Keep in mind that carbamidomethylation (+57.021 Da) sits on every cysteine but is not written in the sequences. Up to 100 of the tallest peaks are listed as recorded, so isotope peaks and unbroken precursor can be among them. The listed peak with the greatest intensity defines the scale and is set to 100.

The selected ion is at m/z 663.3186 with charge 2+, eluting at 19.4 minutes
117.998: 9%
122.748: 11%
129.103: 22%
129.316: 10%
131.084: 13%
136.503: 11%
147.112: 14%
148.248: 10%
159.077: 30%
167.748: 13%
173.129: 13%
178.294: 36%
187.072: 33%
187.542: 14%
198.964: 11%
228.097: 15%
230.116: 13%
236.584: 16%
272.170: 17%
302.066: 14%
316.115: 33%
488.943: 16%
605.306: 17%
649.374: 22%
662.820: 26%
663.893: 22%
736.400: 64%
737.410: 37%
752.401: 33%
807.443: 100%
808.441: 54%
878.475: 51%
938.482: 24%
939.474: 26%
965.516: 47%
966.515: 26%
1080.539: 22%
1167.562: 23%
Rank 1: ASSDSAASFEVVR (99%)
Mass error: -2.5 ppm | Share of listed intensity explained: 50% | Cleavages seen: 7 of 12 | Observed mass: 1324.623 Da | Order not fixed by the main ion series: A1-S2, F9-R13
Identified fragments:
807.443	y7
736.400	y6
808.441	y7 isotope
878.475	y8
965.516	y9
159.077	b2
966.515	y9 isotope
1167.562	y11
649.374	y5
1080.539	y10
228.097	b3-H2O
230.116	internal SAA
131.084	a2

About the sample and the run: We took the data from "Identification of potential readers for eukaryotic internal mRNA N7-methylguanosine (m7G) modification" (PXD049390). The sample is from Homo sapiens. The sample: strain: HepG2; material: cell lysate; extract: biotinylated RNA probe streptavidin pull-down; fraction: gel band 01. Enzyme: trypsin. The peptides were measured on Orbitrap Fusion Lumos.